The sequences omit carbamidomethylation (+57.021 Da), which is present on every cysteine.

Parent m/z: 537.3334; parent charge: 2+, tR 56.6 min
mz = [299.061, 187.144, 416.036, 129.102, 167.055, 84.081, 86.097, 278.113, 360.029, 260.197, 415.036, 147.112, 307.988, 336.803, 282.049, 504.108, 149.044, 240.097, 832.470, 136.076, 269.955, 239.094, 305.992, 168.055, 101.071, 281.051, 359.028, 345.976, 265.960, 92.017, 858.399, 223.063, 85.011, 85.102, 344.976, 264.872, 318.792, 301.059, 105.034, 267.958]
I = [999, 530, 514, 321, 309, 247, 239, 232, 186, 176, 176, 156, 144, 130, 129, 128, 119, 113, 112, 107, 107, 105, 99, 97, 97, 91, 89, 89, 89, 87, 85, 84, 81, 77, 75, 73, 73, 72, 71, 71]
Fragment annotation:
- 147.112: y1
- 260.197: y2
- 832.470: y7
- 129.102: y1-H2O
- 84.081: imm. K-NH3
- 86.097: imm. L/I
- 101.071: imm. Q
Possible identities: {"KLTEQITLK": 0.90}
Modified residues: none
Elemental formula: C48H88N12O15
Bonds covered: 3 of 8
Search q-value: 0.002
Protein: Ribosomal protein L3, putative (Tc00.1047053510879.110, Q4DJX1)
Taxon: Trypanosoma cruzi
Order not fixed by the main ion series: K1-L2, T3-T7

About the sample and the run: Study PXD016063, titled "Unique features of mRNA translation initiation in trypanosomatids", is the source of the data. The study's record names Leishmania tarentolae and Trypanosoma cruzi strain CL Brener. Cleavage enzyme: trypsin. Mass spectrometer: Q Exactive.